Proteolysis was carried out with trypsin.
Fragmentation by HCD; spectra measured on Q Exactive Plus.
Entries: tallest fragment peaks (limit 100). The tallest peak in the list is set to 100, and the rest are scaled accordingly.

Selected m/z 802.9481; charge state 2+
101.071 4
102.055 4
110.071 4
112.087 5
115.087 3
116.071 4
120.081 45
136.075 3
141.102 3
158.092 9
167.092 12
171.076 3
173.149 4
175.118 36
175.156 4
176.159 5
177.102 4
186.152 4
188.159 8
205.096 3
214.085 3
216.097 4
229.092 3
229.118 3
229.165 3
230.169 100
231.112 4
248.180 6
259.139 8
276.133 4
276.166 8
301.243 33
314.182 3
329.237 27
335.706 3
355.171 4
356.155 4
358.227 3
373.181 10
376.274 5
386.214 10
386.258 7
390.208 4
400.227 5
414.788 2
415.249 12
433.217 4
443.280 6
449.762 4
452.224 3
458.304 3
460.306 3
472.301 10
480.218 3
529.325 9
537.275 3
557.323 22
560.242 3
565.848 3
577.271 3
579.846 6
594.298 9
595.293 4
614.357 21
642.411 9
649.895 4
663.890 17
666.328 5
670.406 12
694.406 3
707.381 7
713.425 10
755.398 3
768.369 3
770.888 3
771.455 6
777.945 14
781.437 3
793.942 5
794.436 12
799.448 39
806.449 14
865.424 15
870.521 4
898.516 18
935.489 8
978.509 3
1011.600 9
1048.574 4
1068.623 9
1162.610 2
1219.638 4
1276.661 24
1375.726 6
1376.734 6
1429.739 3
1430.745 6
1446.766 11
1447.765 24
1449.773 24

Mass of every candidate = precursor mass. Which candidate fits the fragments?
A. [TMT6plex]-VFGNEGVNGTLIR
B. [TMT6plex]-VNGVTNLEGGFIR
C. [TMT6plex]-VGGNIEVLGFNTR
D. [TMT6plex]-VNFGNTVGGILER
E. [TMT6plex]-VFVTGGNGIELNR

Selected: C, [TMT6plex]-VGGNIEVLGFNTR.

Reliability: 99%
Peak annotations: y1 = 175.118; y2 = 276.166; y3 = 390.208; y4 = 537.275; y5 = 594.298; y6 = 707.381; y7 = 806.449; y8 = 935.489; y9 = 1048.574; y10 = 1162.610; y11 = 1219.638; y12 = 1276.661; b1 = 329.237; b2 = 386.258; b3 = 443.280; b4 = 557.323; b5 = 670.406; b6 = 799.448; b7 = 898.516; b8 = 1011.600; b9 = 1068.623; y1-NH3 = 158.092; y2-NH3 = 259.139; y3-NH3 = 373.181; y5-NH3 = 577.271; b6-H2O = 781.437; a1 = 301.243; a4 = 529.325; a5 = 642.411; a6 = 771.455; a7 = 870.521; prec-H2O 2+ = 793.942; prec-NH3 2+ = 794.436; int GF-CO = 177.102; int GF = 205.096; int NT = 216.097; int GGN = 229.092; int EV = 229.118; imm(E) = 102.055; imm(R-NH3) = 112.087; imm(F) = 120.081; cleaved tag = 230.169